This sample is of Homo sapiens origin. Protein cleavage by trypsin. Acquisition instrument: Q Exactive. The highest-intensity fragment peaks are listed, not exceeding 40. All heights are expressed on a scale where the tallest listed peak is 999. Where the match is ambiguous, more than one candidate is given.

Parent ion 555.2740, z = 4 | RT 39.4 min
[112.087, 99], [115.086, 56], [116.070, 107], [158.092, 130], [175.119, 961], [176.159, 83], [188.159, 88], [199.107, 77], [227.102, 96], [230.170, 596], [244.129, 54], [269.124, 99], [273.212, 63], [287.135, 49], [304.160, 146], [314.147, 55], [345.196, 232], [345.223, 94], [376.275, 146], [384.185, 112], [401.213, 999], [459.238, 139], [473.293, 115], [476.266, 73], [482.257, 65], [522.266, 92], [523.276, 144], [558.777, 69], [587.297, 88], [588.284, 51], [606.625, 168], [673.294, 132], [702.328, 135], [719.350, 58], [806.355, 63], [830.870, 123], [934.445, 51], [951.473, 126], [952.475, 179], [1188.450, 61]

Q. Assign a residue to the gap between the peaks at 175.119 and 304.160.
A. Gap of 129.041 observed, consistent with residue mass 129.043 for glutamate (E).

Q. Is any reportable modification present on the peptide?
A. The answer is yes: a TMT 6/10/11-plex tag on the N-terminus and a TMT 6/10/11-plex tag on K10.

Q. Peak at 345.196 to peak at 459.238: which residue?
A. Gap 114.042: asparagine (N), residue mass 114.043.

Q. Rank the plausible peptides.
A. (tmt)-DNQDREENDK(tmt)DPER
Match confidence: near certain
Alternatives: nothing close

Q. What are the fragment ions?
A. imm. R-NH3 at 112.087 | y(1)-NH3+ at 158.092 | y(1)+ at 175.119 | int(PE-CO) at 199.107 | int(PE) at 227.102 | whole tag at 230.170 | y(2)-NH3+ at 287.135 | y(2)+ at 304.160 | b(1)+ at 345.196 | y(3)-NH3+ at 384.185 | y(3)+ at 401.213 | b(2)+ at 459.238 | int(DK(tmt)) at 473.293 | b(3)+ at 587.297 | b(11)+++ at 606.625 | b(9)++ at 673.294 | b(4)+ at 702.328

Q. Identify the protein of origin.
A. Eukaryotic translation initiation factor 3 subunit A (EIF3A, Q14152), residues 1212 to 1225.

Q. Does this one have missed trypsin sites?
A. The sequence shows 2: after R5 and K10.

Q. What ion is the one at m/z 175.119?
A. m/z 175.119 is labelled y(1)+, which refers to the last residue (R), charge 1+.